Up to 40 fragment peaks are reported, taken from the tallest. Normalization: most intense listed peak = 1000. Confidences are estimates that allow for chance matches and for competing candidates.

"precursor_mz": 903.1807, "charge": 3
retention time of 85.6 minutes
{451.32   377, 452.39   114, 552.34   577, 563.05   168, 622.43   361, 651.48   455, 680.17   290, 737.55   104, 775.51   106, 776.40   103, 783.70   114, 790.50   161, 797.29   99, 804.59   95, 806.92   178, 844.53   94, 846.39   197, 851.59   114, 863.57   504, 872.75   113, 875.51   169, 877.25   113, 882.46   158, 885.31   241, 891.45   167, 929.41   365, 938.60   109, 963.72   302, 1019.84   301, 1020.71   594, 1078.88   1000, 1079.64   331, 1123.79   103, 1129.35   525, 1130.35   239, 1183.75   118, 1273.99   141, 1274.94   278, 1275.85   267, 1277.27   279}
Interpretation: [+304.2071]-ASPSEVVFLDDIGANLK[+304.2071]PAR (probable)
Molecular formula: C109[13C]14H201N27[15N]4O36
Monoisotopic mass: 2706.5202 Da
Matched intensity: 11%
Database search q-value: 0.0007
Protein: Bifunctional epoxide hydrolase 2 (EPHX2, P34913)
Protein positions: 175-194
Species: Homo sapiens
Order not fixed by the main ion series: A1-V6, V7-L9, I12-L16, K17-R20
Ions assigned: 622.43 = y9^2 | 680.17 = y10^2 | 737.55 = y11^2 | 775.51 = y4 | 844.53 = b14-H2O^2 | 875.51 = b6

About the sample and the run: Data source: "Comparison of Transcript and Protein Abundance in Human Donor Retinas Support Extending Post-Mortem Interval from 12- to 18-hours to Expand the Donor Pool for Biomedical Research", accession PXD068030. Biological source: Homo sapiens. Sample details: material: retina (macular punch inferior to fovea); mixed in multiplex: post-mortem interval 12 h and 18 h, 7 donors; fraction: high pH fraction 90% acetonitrile. The digest was prepared with trypsin. Instrument: Orbitrap Eclipse, CID. Fragment m/z values are accurate only to about 0.5.